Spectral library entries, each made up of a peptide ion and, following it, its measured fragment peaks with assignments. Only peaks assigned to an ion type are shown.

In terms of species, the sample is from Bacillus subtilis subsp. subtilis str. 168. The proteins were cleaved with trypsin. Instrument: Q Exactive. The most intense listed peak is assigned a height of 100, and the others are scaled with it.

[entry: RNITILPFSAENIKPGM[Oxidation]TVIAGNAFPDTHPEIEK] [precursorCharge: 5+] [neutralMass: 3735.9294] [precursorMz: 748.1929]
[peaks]
102.056[2] imm E
104.053[2] imm M
110.072[2] imm H
120.081[23] imm F
129.103[14] y1-H2O
130.086[3] y1-NH3
147.113[5] y1
157.134[13] internal-IA-CO
159.076[2] internal-SA
172.072[5] internal-GN
185.129[24] internal-IA
185.165[5] internal-VI-CO
186.088[3] internal-NA
201.087[2] internal-AE
213.160[8] internal-VI
217.134[16] internal-PF-CO
243.109[13] internal-AGN
245.128[7] internal-PF
258.146[2] y2-H2O
276.157[2] y2
290.683[2] b5-H2O++
314.149[19] internal-AGNA
384.237[2] b3
389.240[2] y3
427.230[4] y7++
451.195[2] internal-PDTH
467.272[2] b4-H2O
485.287[6] b4
502.232[3] internal-PGM[Oxidation]TV
532.244[4] internal-PFSAE
570.373[7] a5
598.369[48] b5
615.335[25] y5
683.457[13] a6
711.453[97] b6
752.391[3] y6
808.506[7] b7
853.439[7] y7
955.573[9] b8
1042.608[4] b9
1047.524[5] y9-H2O
1065.521[100] y9
1095.627[3] b10-H2O
1212.593[26] y10
1283.634[3] y11
1454.696[6] y13
1469.804[2] b13
1525.734[11] y14
1638.808[11] y15
1982.050[8] b18-H2O
2099.139[2] b19
2140.045[3] y20
Match confidence: 0.98

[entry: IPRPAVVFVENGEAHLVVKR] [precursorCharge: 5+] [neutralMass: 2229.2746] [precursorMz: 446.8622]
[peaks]
102.056[17] imm E
110.072[19] imm H
120.081[100] imm F
159.076[2] internal-GE-CO
169.097[2] internal-PA
172.072[3] internal-NG
175.119[19] y1
181.109[2] internal-AH-CO
187.072[5] internal-GE
201.124[6] internal-VE-CO
209.104[4] internal-AH
219.149[21] internal-VF-CO
223.156[2] internal-HL-CO
229.118[2] internal-VE
247.143[8] internal-VF
251.151[3] internal-HL
254.162[4] internal-PR
268.169[2] b5++
301.116[2] internal-ENG
317.706[4] b6++
395.168[2] internal-GEAH
402.283[12] y3
422.251[3] internal-PRPA
440.776[4] b8++
476.291[2] y8++
501.352[20] y4
507.342[1] a5
521.322[14] internal-PRPAV
535.338[9] b5
606.408[4] a6
614.436[21] y5
617.339[10] y11-H2O++
620.390[16] internal-PRPAVV
634.406[27] b6
705.476[5] a7
733.473[45] b7
751.495[28] y6
822.531[23] y7
880.542[18] b8
1008.597[21] y9
1105.615[13] y10-NH3
1122.641[28] y10
1234.661[27] y11-NH3
1251.687[21] y11
1333.724[4] y12-NH3
1350.754[4] y12
Match confidence: 0.99

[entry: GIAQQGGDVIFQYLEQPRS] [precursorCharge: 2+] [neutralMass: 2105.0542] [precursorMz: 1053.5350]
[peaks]
143.118[85] a2
171.112[77] b2
200.104[78] internal-AQ
242.149[64] b3
359.202[100] y3
487.265[31] y4
729.383[49] y6
892.445[78] y7
1020.511[48] y8
1167.590[91] y9
1280.646[90] y10
1379.741[34] y11
1608.781[71] y14
Match confidence: 0.99

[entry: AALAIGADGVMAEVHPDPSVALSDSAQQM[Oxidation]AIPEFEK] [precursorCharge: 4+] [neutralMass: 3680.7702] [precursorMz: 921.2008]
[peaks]
101.071[3] imm Q
104.053[2] imm M
115.086[1] a2
120.081[4] imm F
129.102[3] y1-H2O
130.087[3] y1-NH3
143.081[3] b2
147.113[9] y1
157.133[5] internal-AL-CO
171.112[2] internal-IG
185.129[7] internal-AL
211.144[6] internal-IP
219.080[2] internal-M[Oxidation]A
227.104[7] internal-PE
256.166[45] b3
257.124[3] internal-QQ
258.145[4] y2-H2O
276.156[5] y2
282.180[3] internal-AIP
284.161[3] internal-PSV
299.209[10] a4
313.188[2] internal-AIGA
327.203[52] b4
374.170[6] internal-PEF
412.291[6] a5
423.227[13] y3
440.289[8] b5
497.310[1] b6
503.214[5] internal-PEFE
552.274[1] y4
568.342[1] b7
649.321[100] y5
755.349[1] y13++
762.404[6] y6
833.432[8] y7
839.451[2] b10
980.468[5] y8
1108.528[3] y9
1219.562[2] y10-NH3
1236.598[1] y10
Match confidence: 0.99